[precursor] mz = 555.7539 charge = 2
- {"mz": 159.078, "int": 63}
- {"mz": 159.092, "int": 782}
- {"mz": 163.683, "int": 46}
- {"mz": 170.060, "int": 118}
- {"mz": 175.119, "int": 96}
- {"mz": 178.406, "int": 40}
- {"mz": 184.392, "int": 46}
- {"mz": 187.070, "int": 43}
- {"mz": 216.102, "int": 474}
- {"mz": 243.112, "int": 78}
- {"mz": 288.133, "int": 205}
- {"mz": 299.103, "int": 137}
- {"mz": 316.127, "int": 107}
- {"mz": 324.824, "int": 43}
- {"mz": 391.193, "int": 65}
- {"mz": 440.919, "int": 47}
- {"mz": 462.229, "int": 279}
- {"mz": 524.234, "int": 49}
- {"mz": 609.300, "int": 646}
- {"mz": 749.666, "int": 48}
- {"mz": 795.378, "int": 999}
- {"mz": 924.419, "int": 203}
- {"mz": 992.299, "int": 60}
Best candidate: WEWFASER
How sure: 99%
Precursor mass error: +0.2 ppm; Matched intensity: 74%; Order not shown by the fragments: S6-E7
Ions assigned:
175.119  y1
391.193  y3
462.229  y4
609.300  y5
795.378  y6
924.419  y7
316.127  b2
288.133  a2
159.078  internal AS
159.092  W immonium

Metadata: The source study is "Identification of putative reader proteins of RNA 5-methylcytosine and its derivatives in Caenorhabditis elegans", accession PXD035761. Species: Caenorhabditis elegans. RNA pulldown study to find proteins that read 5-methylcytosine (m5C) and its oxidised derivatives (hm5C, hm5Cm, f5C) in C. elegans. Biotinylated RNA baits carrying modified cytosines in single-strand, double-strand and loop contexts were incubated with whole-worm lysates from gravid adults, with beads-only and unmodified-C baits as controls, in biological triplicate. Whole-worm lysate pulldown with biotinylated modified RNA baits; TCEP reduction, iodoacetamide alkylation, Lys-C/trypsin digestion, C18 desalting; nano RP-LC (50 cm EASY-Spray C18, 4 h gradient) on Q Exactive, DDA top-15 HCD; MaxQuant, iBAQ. Sample details: material: whole worm lysate, RNA bait pulldown; time: gravid adult; medium: NGM plates with E. coli HB101. Proteolysis: trypsin. Instrument: Q Exactive. Charge deconvolution was applied to those fragments whose charge was readable.